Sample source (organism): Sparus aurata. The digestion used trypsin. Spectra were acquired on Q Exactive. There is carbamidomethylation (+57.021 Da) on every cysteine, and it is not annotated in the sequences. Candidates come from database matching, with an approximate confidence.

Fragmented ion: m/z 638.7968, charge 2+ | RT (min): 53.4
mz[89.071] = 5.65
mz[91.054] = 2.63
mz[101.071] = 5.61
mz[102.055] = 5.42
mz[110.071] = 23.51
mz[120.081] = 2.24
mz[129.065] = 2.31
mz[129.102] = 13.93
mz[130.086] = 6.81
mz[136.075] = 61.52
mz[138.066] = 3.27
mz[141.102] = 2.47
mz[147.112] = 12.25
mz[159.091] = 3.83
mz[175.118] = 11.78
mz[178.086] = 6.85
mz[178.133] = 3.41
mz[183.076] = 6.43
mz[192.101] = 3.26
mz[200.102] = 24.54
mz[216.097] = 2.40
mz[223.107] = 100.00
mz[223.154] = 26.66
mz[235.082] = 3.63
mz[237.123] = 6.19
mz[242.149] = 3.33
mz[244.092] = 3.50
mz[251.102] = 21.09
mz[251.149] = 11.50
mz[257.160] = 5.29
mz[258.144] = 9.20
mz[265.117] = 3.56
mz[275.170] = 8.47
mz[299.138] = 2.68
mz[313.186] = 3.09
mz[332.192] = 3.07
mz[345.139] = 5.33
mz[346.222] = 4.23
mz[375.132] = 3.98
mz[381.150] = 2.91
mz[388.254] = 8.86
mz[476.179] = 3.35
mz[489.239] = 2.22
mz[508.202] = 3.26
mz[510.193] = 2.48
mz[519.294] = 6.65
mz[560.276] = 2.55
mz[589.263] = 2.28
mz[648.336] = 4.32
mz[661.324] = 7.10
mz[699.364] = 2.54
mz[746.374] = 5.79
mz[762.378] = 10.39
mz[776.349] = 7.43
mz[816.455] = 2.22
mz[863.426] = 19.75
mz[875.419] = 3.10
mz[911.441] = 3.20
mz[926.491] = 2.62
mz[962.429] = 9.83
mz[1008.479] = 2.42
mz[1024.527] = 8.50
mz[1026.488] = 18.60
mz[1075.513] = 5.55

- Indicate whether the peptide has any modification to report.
  No modification to report.

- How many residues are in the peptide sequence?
  Peptide length = 10 residues.

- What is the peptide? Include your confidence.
  1) SYYTNEMLQK [high]

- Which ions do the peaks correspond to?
    101.071 imm. Q
  102.055 imm. E
  129.102 y1-18
  130.086 y1-17
  136.075 imm. Y
  147.112 y1
  216.097 TN internal
  223.107 a2
  237.123 YT-28 internal
  242.149 LQ internal
  244.092 NE internal
  251.102 b2
  257.160 y2-18
  258.144 y2-17
  265.117 YT internal
  275.170 y2
  345.139 TNE internal
  375.132 NEM internal
  388.254 y3
  476.179 TNEM internal
  508.202 YTNE internal
  519.294 y4
  648.336 y5
  762.378 y6
  863.426 y7
  1008.479 y8-18
  1026.488 y8